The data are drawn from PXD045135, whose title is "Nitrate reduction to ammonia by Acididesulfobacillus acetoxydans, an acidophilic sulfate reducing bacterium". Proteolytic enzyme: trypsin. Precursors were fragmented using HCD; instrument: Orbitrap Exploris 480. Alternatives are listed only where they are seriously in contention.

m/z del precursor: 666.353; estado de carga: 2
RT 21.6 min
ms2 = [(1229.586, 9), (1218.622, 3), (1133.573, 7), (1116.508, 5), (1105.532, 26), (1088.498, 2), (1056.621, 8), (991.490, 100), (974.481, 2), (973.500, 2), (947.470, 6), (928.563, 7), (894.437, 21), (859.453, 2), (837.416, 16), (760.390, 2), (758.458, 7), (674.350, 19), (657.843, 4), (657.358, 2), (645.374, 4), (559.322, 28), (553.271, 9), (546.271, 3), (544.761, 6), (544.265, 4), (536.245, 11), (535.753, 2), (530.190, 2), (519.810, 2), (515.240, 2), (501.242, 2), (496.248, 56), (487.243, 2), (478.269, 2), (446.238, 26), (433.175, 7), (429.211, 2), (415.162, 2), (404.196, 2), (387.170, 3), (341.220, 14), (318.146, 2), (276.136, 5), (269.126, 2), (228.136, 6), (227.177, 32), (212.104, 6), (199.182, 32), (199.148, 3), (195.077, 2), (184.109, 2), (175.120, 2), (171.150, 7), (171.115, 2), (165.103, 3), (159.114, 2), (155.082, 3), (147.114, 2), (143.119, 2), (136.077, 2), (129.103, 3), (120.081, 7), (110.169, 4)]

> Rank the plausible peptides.
ILNPGYDLPSSR [0.99]

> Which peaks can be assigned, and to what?
* 991.490 = y9
* 496.248 = y9(2+)
* 227.177 = b2
* 199.182 = a2
* 559.322 = y5
* 1105.532 = y10
* 446.238 = y4
* 894.437 = y8
* 674.350 = y6
* 837.416 = y7
* 341.220 = b3
* 553.271 = y10(2+)
* 433.175 = int PGYD
* 228.136 = int LN
* 212.104 = int NP
* 544.761 = y10-NH3(2+)
* 544.265 = y10-H2O(2+)
* 657.843 = parent-NH3(2+)
* 155.082 = int PG
* 1218.622 = y11
* 1088.498 = y10-NH3
* 175.120 = y1
* 269.126 = int NPG
* 184.109 = int NP-CO
* 478.269 = b5-NH3
* 318.146 = int PGY
* 136.077 = Y immonium
* 429.211 = y4-NH3
* 487.243 = y9-H2O(2+)
Further peaks fit a co-eluting peptide: FQQGIIVQSVGR [z=2] - b2 276.136, b3 404.196, y6 645.374, y7 758.458, y9 928.563, y10 1056.621